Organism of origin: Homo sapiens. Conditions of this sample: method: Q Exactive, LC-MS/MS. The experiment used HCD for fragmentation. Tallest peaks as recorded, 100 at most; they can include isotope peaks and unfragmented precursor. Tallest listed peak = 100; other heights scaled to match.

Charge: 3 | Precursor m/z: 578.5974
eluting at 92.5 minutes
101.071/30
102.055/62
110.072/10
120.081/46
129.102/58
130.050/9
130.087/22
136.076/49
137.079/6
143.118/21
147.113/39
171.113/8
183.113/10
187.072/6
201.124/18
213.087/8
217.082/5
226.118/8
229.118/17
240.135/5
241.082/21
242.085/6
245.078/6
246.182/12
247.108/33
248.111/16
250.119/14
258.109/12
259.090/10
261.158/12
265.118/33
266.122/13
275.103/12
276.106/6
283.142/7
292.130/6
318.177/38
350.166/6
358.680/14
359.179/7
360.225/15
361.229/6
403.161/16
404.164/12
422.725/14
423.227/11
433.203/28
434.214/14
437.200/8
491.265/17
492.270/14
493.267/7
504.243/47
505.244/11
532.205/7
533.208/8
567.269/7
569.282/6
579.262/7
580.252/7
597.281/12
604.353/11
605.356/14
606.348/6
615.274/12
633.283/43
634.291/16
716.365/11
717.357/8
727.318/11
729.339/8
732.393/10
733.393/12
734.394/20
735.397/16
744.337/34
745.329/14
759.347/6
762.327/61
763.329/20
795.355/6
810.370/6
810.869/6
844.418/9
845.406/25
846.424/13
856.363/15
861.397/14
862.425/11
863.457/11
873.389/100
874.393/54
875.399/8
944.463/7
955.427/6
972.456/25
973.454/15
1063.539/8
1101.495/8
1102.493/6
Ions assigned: {"873.389": "b6", "102.055": "imm E", "762.327": "y7", "129.102": "y1-H2O", "874.393": "b6 isotope", "136.076": "imm Y", "504.243": "y5", "120.081": "imm F", "633.283": "y6", "147.113": "y1", "318.177": "y3", "744.337": "b5", "433.203": "y4", "972.456": "b7", "130.087": "y1-NH3", "763.329": "y7 isotope", "201.124": "internal EV-CO", "229.118": "internal EV", "634.291": "y6 isotope", "973.454": "b7 isotope", "856.363": "b6-NH3", "861.397": "y8", "250.119": "a2", "434.214": "b3", "597.281": "b4", "615.274": "y6-H2O", "261.158": "y2", "505.244": "y5 isotope", "727.318": "b5-NH3", "437.200": "b6^2", "1101.495": "b8", "875.399": "b6 2nd isotope", "944.463": "a7", "580.252": "b4-NH3", "955.427": "b7-NH3", "569.282": "a4", "1102.493": "b8 isotope", "810.869": "y13^2 isotope", "810.370": "y13^2", "137.079": "imm Y isotope", "187.072": "internal AD"}
Shortlist:
1) NYRYFEVEEADGNK - 99%
Modifications: none; Molecular formula: C76H108N20O27; Matched intensity: 59%